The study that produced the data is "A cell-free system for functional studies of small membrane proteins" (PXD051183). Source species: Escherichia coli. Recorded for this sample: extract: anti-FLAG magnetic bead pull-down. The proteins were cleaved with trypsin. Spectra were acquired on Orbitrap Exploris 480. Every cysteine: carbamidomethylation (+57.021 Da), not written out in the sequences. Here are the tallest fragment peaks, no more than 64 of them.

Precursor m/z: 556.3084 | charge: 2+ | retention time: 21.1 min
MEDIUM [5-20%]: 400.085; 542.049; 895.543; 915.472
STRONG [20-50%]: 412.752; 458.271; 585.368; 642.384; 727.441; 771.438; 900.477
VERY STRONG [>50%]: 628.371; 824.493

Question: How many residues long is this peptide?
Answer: 11 amino acid residues.

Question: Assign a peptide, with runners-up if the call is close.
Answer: TDAPVAVSPVR (99%)

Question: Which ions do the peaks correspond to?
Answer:
y6: 628.371
y8: 824.493
y8²⁺: 412.752
y7: 727.441
y4: 458.271

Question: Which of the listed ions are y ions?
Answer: y4, y6, y7 and y8.

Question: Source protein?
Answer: Tetraacyldisaccharide 4'-kinase (lpxK, Q8XDH0), residues 117 to 127.

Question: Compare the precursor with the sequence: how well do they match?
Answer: m/z (calc) = 556.3089; error = -1.0 ppm.

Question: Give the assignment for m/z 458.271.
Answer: You are looking at y4 at m/z 458.271, which corresponds to the last 4 residues (SPVR), charge 1+.